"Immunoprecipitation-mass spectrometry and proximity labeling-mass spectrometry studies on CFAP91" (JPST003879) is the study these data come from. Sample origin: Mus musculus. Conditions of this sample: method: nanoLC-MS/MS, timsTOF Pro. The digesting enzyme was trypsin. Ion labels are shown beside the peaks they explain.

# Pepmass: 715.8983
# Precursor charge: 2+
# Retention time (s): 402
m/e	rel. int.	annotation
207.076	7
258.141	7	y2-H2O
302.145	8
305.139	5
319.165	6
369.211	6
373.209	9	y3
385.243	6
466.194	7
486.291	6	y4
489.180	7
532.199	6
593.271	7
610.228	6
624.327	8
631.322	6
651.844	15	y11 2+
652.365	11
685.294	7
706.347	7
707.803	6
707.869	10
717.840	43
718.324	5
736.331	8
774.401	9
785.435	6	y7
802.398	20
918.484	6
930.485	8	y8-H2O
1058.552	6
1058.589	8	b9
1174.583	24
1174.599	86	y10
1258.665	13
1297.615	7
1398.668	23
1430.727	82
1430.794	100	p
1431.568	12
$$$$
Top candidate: KKPEYLEGLPEK (90%)
Modifications: none
Molecular formula: C66H107N15O20
Monoisotopic mass: 1429.7817 Da
Mass error: +0.3 ppm
Intensity explained: 39%
Cleavages seen: 5 of 11
Precursor neutral mass: 1429.782 Da
Stretches of unproven order: P3-Y5, L6-G8, P10-K12